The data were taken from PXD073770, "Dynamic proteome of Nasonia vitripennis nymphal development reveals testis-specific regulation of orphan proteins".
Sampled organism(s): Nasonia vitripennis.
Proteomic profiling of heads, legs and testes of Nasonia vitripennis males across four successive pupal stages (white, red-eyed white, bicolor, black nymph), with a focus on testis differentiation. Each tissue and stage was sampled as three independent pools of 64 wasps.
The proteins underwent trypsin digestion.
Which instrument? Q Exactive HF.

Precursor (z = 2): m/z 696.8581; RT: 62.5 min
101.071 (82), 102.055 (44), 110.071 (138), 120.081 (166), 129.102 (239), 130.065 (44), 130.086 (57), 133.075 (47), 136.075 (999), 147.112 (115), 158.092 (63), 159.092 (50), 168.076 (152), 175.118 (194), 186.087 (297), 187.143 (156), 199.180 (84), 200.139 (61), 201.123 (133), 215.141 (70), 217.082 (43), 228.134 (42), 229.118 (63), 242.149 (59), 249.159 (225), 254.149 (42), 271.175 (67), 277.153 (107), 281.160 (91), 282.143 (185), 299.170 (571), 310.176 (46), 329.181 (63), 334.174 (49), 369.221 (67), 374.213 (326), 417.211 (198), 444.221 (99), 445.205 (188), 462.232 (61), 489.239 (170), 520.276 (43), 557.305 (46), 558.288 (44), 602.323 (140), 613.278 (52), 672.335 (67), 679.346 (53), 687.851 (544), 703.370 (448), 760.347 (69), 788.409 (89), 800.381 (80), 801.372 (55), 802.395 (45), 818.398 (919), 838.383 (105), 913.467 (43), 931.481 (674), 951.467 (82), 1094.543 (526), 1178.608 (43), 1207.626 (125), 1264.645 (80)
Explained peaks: 175.118 is y1 +R | 374.213 is y3 +AQ | 489.239 is y4 +D | 602.323 is y5 +L | 703.370 is y6 +T | 818.398 is y7 +D | 931.481 is y8 +L | 1094.543 is y9 +Y | 1207.626 is y10 +L | 1264.645 is y11 +G | 186.087 is b2 +QG | 299.170 is b3 +L | 462.232 is b4 +Y | 800.381 is y7-H2O | 801.372 is y7-NH3 | 913.467 is y8-H2O | 168.076 is b2-H2O | 281.160 is b3-H2O | 282.143 is b3-NH3 | 444.221 is b4-H2O | 445.205 is b4-NH3 | 557.305 is b5-H2O | 558.288 is b5-NH3 | 672.335 is b6-H2O | 101.071 is a1 | 158.092 is a2 | 271.175 is a3 | 687.851 is prec-H2O^2+ | 201.123 is int(LD-CO) | 217.082 is int(DT) | 229.118 is int(LD) | 249.159 is int(LY-CO) | 277.153 is int(LY) | 334.174 is int(GLY) | 136.075 is Y immonium
Peptide: QGLYLDTLDAQR
Confidence: near certain
Lower-ranked matches: n/a
Modifications: none
Molecular formula: C60H97N17O21
Monoisotopic mass: 1391.7045 Da
Measured neutral mass: 1391.702 Da
Residues the ladder does not order: A10-Q11